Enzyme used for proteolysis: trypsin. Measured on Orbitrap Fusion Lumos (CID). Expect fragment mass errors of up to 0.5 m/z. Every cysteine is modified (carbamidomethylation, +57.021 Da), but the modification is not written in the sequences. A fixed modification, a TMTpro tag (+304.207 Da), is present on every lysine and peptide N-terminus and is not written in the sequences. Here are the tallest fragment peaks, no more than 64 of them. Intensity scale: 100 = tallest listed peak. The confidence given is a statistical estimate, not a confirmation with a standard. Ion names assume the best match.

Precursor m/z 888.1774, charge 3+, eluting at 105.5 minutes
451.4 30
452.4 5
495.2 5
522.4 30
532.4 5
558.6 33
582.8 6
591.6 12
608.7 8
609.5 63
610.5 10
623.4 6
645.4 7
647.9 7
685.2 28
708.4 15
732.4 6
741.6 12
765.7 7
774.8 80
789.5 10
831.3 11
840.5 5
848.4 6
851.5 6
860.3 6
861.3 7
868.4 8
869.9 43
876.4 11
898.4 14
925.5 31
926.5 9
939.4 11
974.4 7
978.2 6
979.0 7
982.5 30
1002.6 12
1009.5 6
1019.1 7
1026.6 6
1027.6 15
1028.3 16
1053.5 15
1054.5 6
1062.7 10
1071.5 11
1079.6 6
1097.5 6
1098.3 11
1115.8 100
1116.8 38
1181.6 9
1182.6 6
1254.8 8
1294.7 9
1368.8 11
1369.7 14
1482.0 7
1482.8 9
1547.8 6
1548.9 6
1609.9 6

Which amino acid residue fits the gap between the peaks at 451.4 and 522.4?
Measured gap 71.0 versus residue mass 71.0: a match to alanine (A).

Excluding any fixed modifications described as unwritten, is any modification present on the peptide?
No modification to report.

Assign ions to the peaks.
  451.4 y1
  522.4 y2
  609.5 y3
  708.4 y4
  868.4 y5
  925.5 y6
  1053.5 y7
  1181.6 y8
  591.6 y8++
  1294.7 y9
  647.9 y9++
  1547.8 y12
  774.8 y12++
  831.3 y13++
  1009.5 y17++
  532.4 b2
  645.4 b3
  789.5 b5
  1002.6 b7
  1115.8 b8
  558.6 b8++
  1368.8 b11
  685.2 b11++
  1482.0 b12
  741.6 b12++
  1609.9 b13
  869.9 b14++
  898.4 b15++
  978.2 b16++
  1027.6 b17++
  1071.5 b18++
  851.5 y5-NH3
  452.4 y1 isotope
  610.5 y3 isotope
  926.5 y6 isotope
  1054.5 y7 isotope
  1116.8 b8 isotope
  1182.6 y8 isotope
  1548.9 y12 isotope

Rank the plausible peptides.
LNLSGVNLPGVLQQGCVSAK
Certainty: confident

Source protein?
Ras-associated and pleckstrin homology domains-containing protein 1 (RAPH1, Q70E73), residues 1030 to 1049.

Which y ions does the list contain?
y1, y2, y3, y4, y5, y6, y7, y8, y9, y12, y13 and y17.

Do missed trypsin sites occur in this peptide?
Count: 0.

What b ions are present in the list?
b2, b3, b5, b7, b8, b11, b12, b13, b14, b15, b16, b17 and b18.